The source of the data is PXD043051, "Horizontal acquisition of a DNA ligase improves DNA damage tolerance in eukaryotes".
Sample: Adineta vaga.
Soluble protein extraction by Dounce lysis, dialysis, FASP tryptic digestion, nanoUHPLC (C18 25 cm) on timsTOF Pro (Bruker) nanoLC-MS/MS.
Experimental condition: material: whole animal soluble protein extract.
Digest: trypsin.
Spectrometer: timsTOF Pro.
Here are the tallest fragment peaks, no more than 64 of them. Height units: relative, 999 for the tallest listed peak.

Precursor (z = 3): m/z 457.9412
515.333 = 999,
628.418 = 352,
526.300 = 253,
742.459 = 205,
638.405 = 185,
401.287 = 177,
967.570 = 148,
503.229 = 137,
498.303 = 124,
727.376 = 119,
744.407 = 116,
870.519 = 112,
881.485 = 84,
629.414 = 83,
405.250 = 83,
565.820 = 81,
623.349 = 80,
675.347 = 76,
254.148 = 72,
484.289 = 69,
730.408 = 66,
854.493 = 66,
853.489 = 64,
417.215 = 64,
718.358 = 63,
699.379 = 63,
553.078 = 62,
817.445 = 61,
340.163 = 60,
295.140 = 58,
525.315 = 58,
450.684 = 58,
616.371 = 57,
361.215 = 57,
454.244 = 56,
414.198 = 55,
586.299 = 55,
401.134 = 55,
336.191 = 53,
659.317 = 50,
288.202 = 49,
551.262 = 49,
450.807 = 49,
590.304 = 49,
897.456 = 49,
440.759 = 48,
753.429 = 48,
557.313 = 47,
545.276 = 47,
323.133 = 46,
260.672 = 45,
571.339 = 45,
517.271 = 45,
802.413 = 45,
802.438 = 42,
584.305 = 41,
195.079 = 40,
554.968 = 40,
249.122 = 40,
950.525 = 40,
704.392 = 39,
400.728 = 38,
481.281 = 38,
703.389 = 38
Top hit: IKYPQNINLLR
Match confidence: 99%
Other candidates: none in contention
Modified residues: none; Chemical formula: C63H106N18O16; Mass error: -1.2 ppm; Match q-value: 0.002; Precursor neutral mass: 1370.802 Da
Matched peaks: y2 at 288.202, y3 at 401.287, y4 at 515.333, y5 at 628.418, y6 at 742.459, y7 at 870.519, y8 at 967.570, y8^2 at 484.289, y9^2 at 565.820, b3 at 405.250, b6 at 744.407, y4-NH3 at 498.303, y7-NH3 at 853.489, y9-NH3^2 at 557.313, b6-NH3 at 727.376, int PQN at 340.163, int YPQN at 503.229, y7-NH3 isotope at 854.493